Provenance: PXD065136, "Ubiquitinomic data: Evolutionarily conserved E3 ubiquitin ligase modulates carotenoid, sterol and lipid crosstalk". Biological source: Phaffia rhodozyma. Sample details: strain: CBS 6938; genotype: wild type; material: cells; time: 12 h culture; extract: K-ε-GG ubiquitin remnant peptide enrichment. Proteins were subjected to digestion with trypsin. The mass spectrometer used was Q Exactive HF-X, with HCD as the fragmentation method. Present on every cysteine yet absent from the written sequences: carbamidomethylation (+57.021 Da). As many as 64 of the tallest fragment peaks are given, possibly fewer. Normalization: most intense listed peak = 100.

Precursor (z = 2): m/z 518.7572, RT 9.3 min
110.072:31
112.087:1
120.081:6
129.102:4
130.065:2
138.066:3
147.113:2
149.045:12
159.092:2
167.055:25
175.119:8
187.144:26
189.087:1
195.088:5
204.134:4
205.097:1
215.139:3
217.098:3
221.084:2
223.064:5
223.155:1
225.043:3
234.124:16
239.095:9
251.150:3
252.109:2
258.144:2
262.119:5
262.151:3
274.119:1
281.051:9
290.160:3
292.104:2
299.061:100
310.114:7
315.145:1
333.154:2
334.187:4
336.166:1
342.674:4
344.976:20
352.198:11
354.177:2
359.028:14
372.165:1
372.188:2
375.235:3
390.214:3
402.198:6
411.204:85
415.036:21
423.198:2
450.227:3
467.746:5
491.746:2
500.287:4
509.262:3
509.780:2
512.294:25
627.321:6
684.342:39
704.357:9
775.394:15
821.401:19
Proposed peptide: NFAGEK(+114.04)EK
ID confidence: fairly confident
Formula: C44H69N13O16 | Calculated mass: 1035.4985 Da | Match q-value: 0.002 | Protein match: Multidrug resistance-associated abc transporter (A0A0F7SL25) | Position in protein: 1174-1181 | Precursor neutral mass: 1035.500 Da | Residues whose order the peaks leave open: N1-F2, G4-E7
Fragment matches:
147.113: y1
704.357: y5
775.394: y6
262.119: b2
333.154: b3
129.102: y1-18
258.144: y2-18
500.287: y3-18
315.145: b3-18
372.165: b4-18
234.124: a2
120.081: F immonium